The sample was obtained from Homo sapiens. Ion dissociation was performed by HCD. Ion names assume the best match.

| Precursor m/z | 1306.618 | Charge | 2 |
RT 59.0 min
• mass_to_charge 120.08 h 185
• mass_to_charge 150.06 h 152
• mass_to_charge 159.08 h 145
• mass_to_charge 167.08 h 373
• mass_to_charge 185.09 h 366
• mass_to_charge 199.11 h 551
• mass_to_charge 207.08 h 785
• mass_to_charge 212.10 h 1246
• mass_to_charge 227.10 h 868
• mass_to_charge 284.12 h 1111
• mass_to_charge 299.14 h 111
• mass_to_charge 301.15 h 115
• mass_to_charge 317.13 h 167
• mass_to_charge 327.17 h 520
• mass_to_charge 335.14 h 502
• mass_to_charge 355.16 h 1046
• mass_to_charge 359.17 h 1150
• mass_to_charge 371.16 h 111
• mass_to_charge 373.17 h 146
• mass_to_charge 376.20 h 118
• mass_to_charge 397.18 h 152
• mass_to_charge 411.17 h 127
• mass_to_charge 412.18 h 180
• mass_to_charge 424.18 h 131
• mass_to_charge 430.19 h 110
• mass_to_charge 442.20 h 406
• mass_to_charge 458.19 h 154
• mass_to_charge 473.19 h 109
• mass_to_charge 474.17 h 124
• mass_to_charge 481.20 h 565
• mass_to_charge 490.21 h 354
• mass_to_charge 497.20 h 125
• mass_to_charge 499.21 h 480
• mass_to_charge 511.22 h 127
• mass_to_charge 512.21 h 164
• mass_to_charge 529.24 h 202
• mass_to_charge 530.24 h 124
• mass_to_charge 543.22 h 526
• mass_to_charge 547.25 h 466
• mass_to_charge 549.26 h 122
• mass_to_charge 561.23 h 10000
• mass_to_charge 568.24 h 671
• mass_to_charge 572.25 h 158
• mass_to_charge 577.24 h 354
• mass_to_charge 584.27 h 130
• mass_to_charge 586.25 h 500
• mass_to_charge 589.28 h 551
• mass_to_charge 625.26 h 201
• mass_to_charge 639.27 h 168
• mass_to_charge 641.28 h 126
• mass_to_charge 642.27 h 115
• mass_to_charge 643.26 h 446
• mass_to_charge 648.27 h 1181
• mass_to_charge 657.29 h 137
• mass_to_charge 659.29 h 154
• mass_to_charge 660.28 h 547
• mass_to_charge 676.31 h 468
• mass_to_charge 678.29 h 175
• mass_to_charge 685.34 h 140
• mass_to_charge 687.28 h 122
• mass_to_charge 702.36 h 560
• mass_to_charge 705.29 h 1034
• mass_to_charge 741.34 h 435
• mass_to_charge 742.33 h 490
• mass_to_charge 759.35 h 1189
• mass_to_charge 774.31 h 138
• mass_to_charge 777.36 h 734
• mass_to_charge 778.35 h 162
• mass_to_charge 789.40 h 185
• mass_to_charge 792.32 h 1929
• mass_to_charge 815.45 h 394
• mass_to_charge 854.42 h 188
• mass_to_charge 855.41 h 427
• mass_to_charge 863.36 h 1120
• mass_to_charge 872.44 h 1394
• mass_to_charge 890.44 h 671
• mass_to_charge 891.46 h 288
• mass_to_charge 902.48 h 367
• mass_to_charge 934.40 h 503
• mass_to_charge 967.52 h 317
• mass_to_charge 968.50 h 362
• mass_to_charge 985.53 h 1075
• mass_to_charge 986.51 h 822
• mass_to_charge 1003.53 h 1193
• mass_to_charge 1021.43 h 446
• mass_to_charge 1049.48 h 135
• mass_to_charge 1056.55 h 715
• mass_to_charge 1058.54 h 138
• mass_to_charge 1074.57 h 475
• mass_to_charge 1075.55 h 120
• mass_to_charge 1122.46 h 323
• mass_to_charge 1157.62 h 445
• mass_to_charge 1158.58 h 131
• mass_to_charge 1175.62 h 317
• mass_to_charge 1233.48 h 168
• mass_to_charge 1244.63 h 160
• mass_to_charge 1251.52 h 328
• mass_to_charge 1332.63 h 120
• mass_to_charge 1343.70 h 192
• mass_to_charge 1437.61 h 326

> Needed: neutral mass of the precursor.
In daltons, 2611.221, from (m/z − 1.00728) × 2.

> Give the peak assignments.
| m/z | ion |
|---|---|
| 150.06 | y1 |
| 207.08 | y2 |
| 335.14 | y4 |
| 561.23 | y6 |
| 648.27 | y7 |
| 705.29 | y8 |
| 792.32 | y9 |
| 863.36 | y10 |
| 934.40 | y11 |
| 1021.43 | y12 |
| 1122.46 | y13 |
| 1251.52 | y14 |
| 1437.61 | y16 |
| 547.25 | b5 |
| 678.29 | b6 |
| 777.36 | b7 |
| 890.44 | b8 |
| 1003.53 | b9 |
| 1074.57 | b10 |
| 1175.62 | b11 |
| 317.13 | y4-H2O |
| 543.22 | y6-H2O |
| 687.28 | y8-H2O |
| 774.31 | y9-H2O |
| 529.24 | b5-H2O |
| 660.28 | b6-H2O |
| 759.35 | b7-H2O |
| 872.44 | b8-H2O |
| 985.53 | b9-H2O |
| 986.51 | b9-NH3 |
| 1056.55 | b10-H2O |
| 1157.62 | b11-H2O |
| 1158.58 | b11-NH3 |
| 1244.63 | b12-H2O |
| 1343.70 | b13-H2O |
| 159.08 | int SA |
| 167.08 | int SP-H2O |
| 185.09 | int SP |
| 199.11 | int PE-CO |
| 212.10 | int PN |
| 227.10 | int PE |
| 284.12 | int PEG |
| 299.14 | int SPN |
| 355.16 | int PEGA |
| 359.17 | int PNF |
| 371.16 | int GSPE |
| 412.18 | int PEGAG |
| 490.21 | int PNFM |
| 589.28 | int PNFMV |
| 702.36 | int PNFMVL |
| 120.08 | F immonium |

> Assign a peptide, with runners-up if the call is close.
TSPNFMVLIATSVETSAASGSPEGAGM
Confidence: firm, 99%

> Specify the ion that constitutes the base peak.
The peak at m/z 561.23 is assigned to y6, which represents the last 6 residues (PEGAGM), charge 1+.

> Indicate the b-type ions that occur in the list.
b5, b6, b7, b8, b9, b10 and b11.

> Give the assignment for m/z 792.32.
m/z 792.32 is identified as y9, representing the last 9 residues (SGSPEGAGM), charge 1+.

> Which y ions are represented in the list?
y1, y2, y4, y6, y7, y8, y9, y10, y11, y12, y13, y14 and y16.